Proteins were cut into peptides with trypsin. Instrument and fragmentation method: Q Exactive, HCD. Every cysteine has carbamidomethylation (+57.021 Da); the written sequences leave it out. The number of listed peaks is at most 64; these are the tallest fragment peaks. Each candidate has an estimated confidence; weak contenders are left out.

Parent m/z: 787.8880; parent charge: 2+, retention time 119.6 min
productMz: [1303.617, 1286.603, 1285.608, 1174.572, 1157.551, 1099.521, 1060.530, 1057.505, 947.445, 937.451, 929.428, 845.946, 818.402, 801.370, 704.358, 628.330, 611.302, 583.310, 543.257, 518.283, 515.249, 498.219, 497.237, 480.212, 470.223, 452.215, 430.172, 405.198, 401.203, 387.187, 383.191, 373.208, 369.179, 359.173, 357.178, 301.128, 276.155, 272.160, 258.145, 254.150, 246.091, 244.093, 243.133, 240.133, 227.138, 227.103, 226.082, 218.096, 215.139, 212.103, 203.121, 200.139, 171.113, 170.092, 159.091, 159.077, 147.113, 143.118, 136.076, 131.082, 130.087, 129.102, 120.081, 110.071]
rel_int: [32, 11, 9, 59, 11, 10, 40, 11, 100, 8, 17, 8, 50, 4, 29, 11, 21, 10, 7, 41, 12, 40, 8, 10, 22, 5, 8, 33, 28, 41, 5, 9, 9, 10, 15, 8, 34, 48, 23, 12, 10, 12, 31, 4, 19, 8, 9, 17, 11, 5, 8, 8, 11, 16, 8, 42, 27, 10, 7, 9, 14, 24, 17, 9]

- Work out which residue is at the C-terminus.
  Residue: lysine (K).

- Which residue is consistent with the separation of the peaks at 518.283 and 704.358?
  A difference of 186.075 is observed; it matches tryptophan (W), residue mass 186.079.

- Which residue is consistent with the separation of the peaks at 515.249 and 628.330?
  The spacing comes out at 113.081. That corresponds to leucine or isoleucine (L/I), residue mass 113.084.

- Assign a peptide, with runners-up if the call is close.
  {"TGLENLENWLEEK": 0.99}

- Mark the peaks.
  y1-H2O 129.10, y1-NH3 130.09, a2 131.08, GL-CO internal 143.12, y1 147.11, b2 159.08, Imm-W 159.09, GL internal 171.11, LE-CO internal 215.14, EN-H2O internal 226.08, LE internal 243.13, EN internal 244.09, b3-H2O 254.15, y2-H2O 258.15, b3 272.16, y2 276.16, NW internal 301.13, LEN internal 357.18, a4 373.21, b4-H2O 383.19, y3-H2O 387.19, b4 401.20, y3 405.20, ENW internal 430.17, b5-H2O 497.24, b5-NH3 498.22, b5 515.25, y4 518.28, LENW internal 543.26, b6-NH3 611.30, b6 628.33, y5 704.36, y6-NH3 801.37, y6 818.40, y7-H2O 929.43, y7 947.45, y8 1060.53, y9-NH3 1157.55, y9 1174.57, y10-H2O 1285.61, y10-H2O isotope 1286.60, y10 1303.62

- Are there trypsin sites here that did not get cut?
  No, none.

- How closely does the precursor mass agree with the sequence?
  Referenced to the computed m/z of 787.8885, the error is -0.6 ppm.

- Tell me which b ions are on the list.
  b2, b3, b4, b5 and b6.

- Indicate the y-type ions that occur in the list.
  y1, y2, y3, y4, y5, y6, y7, y8, y9 and y10.